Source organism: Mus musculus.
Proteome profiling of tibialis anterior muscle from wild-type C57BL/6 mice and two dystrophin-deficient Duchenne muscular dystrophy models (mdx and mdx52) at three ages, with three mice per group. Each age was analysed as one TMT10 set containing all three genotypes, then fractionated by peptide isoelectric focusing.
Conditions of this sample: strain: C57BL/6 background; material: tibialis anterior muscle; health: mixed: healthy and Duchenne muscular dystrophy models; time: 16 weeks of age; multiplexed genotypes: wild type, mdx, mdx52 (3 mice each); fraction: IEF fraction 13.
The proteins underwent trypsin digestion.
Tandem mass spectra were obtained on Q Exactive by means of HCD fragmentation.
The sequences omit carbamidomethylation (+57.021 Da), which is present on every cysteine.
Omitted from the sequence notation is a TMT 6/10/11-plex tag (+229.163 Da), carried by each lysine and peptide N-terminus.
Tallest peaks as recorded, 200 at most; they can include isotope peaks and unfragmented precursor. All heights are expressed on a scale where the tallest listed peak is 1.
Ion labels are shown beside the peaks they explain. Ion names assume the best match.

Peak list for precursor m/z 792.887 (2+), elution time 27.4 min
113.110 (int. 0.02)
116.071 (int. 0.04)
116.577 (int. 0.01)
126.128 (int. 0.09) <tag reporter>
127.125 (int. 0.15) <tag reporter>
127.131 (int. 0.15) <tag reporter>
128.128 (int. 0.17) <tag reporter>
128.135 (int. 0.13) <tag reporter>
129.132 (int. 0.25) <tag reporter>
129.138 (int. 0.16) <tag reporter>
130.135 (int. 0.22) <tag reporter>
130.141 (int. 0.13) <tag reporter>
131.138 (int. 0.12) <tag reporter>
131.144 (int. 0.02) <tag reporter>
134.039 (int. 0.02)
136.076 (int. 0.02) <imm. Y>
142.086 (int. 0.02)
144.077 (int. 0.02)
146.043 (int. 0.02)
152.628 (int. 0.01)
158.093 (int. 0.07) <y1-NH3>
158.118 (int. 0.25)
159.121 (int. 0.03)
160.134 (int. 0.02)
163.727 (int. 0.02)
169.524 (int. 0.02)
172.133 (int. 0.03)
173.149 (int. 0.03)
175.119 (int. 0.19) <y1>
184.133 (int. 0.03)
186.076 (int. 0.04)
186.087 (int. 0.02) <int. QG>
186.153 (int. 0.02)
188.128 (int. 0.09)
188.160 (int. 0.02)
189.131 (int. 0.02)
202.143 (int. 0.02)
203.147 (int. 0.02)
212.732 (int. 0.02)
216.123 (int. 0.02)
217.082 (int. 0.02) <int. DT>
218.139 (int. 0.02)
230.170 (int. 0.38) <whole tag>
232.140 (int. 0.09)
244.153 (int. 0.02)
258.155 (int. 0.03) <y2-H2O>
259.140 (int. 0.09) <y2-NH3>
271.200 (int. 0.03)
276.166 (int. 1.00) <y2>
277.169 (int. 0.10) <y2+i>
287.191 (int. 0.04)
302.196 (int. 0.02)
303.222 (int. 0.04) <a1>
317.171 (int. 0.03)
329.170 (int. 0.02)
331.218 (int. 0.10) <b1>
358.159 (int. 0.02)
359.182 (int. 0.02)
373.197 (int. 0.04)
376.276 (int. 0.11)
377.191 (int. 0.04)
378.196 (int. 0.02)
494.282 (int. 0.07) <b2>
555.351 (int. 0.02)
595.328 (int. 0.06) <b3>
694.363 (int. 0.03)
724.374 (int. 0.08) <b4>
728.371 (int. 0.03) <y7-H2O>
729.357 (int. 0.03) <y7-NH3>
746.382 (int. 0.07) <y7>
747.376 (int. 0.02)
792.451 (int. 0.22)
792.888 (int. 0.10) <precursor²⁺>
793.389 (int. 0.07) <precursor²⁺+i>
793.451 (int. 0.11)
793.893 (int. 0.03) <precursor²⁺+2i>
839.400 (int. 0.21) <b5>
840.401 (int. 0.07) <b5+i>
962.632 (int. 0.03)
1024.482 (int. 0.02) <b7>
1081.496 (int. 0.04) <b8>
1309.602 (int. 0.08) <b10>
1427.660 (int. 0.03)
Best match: TYTEDQGGIDTR
How sure: 99%
Modified residues: only the fixed ones
Molecular formula: C63[13C]4H106N17[15N]O26
Cleavages seen: 9 of 11
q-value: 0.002
Protein match: Proline-rich coiled-coil 2B (Prrc2b, F8WHT3)
Location: 1193-1204
Measured neutral mass: 1583.759 Da